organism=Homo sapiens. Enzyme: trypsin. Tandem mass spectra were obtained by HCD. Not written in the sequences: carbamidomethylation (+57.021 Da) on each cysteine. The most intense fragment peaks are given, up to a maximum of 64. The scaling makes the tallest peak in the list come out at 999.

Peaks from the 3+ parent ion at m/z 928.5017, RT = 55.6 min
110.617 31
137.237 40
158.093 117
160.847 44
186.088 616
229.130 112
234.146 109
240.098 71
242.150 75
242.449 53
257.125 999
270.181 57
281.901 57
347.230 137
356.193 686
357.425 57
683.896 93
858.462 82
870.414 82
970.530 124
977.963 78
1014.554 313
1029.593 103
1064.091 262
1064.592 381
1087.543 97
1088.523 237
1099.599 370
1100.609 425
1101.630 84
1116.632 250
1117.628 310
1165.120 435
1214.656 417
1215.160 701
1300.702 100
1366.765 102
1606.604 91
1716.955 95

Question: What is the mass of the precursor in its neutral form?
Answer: With 1.00728 as the proton mass, (m/z − 1.00728) × 3 = 2782.483 Da.

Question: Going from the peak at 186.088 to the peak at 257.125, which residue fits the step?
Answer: The gap is 71.037, which matches alanine (A), residue mass 71.037.

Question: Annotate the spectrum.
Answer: 158.093 is a2; 186.088 is b2; 229.130 is a3; 234.146 is y2; 240.098 is b3-NH3; 242.150 is internal-QL; 257.125 is b3; 270.181 is internal-AVV; 347.230 is y3; 356.193 is b4; 683.896 is y13(2+); 858.462 is y15(2+); 970.530 is y17-NH3(2+); 1014.554 is y18(2+); 1029.593 is y10; 1064.091 is y19(2+); 1064.592 is y19(2+) iso1; 1099.599 is y20(2+); 1116.632 is y11; 1117.628 is y11 iso1; 1165.120 is y21(2+); 1214.656 is y22(2+); 1215.160 is y22(2+) iso1; 1366.765 is y13

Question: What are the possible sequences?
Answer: NAAVVMAVAQLYWHISPKSEAGIISK
ID confidence: 99%

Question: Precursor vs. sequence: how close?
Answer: Calculated m/z: 928.5019; error: -0.3 ppm.

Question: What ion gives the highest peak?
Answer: m/z 257.125, ion b3, the first 3 residues (NAA), charge 1+.